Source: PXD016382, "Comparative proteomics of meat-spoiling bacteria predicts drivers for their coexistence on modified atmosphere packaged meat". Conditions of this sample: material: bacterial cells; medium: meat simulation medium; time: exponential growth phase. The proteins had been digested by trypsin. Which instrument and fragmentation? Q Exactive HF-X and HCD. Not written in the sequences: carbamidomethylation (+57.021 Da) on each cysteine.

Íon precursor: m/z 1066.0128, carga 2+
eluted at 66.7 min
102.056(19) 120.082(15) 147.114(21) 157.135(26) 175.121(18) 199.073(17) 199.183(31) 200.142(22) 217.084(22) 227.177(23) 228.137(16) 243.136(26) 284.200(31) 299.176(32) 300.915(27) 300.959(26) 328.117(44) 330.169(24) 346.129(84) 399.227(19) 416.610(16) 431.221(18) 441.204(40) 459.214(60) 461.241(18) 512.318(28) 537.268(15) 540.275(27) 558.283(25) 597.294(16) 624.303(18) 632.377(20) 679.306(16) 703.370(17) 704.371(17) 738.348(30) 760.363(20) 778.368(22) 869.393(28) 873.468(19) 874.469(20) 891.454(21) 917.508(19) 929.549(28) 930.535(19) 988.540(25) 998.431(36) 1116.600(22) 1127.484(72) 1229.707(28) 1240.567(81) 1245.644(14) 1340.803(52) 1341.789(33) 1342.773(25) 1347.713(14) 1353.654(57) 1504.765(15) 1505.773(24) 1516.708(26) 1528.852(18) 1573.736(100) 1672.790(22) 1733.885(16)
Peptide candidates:
1. ESELVGYLIEEMNSNFEK - 0.99
Calculated monoisotopic mass: 2129.9827 Da | Matched intensity: 60% | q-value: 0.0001 | Source protein: Siphovirus ReqiPepy6 Gp37-like family protein (RAK27_06025, A0AAW9JSE6) | Location: 62-79 | Species: Carnobacterium maltaromaticum | Neutral mass: 2130.011 Da
Peak identities:
m/z 147.114: y1
m/z 537.268: y4
m/z 624.303: y5
m/z 738.348: y6
m/z 869.393: y7
m/z 998.431: y8
m/z 1127.484: y9
m/z 1240.567: y10
m/z 1353.654: y11
m/z 1516.708: y12
m/z 1573.736: y13
m/z 1672.790: y14
m/z 217.084: b2
m/z 346.129: b3
m/z 459.214: b4
m/z 558.283: b5
m/z 778.368: b7
m/z 891.454: b8
m/z 199.073: b2-H2O
m/z 328.117: b3-H2O
m/z 441.204: b4-H2O
m/z 540.275: b5-H2O
m/z 597.294: b6-H2O
m/z 760.363: b7-H2O
m/z 102.056: a1
m/z 431.221: a4
m/z 199.183: internal LI-CO
m/z 227.177: internal LI
m/z 243.136: internal EL
m/z 330.169: internal SEL
m/z 399.227: internal ELVG
m/z 120.082: immonium F